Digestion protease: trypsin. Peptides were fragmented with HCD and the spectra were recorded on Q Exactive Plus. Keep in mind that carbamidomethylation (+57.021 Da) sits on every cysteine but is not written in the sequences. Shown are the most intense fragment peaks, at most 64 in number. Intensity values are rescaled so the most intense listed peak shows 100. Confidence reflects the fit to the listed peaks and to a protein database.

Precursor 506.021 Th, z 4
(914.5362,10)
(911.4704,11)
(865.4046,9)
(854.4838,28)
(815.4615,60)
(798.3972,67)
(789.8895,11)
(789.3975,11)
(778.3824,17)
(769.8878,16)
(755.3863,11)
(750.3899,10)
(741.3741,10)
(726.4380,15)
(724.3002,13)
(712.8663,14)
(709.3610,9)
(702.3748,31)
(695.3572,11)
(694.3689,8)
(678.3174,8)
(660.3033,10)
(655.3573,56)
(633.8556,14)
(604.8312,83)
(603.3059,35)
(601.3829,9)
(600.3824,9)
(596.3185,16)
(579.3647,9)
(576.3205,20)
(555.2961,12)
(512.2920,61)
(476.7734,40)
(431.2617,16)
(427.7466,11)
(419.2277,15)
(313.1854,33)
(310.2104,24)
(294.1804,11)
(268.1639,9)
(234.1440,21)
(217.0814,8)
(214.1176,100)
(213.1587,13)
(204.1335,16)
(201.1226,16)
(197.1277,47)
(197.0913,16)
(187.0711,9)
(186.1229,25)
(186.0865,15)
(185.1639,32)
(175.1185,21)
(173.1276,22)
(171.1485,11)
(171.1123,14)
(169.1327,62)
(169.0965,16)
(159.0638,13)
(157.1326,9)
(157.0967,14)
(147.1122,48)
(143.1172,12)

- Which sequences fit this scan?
  VNVIGGGN[Deamidated]TGQAGAIRHGVSR
Assignment confidence: 0.99
Close rivals: n/a

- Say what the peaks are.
  internal-IG-28 = 143.1172, internal-GV = 157.0967, internal-IG = 171.1123, y1 = 175.1185, internal-VI-28 = 185.1639, internal-GQ = 186.0865, a2 = 186.1229, b2-17 = 197.0913, internal-VI = 213.1587, b2 = 214.1176, internal-N[Deamidated]T = 217.0814, b3 = 313.1854, y9^2 = 476.7734, y10^2 = 512.2920, y5 = 555.2961, y11^2 = 576.3205, y12-17^2 = 596.3185, y12^2 = 604.8312, y13^2 = 655.3573, y6-17 = 694.3689, y14^2 = 712.8663, y15^2 = 741.3741, y16^2 = 769.8878, y17-18^2 = 789.3975, y17-17^2 = 789.8895, y17^2 = 798.3972

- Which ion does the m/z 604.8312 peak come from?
  The ion y12^2 gives the peak at m/z 604.8312; it corresponds to the last 12 residues (GQAGAIRHGVSR), charge 2+.

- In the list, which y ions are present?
  y1, y5, y9, y10, y11, y12, y13, y14, y15, y16 and y17.

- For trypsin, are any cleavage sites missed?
  1, C-terminal to R16.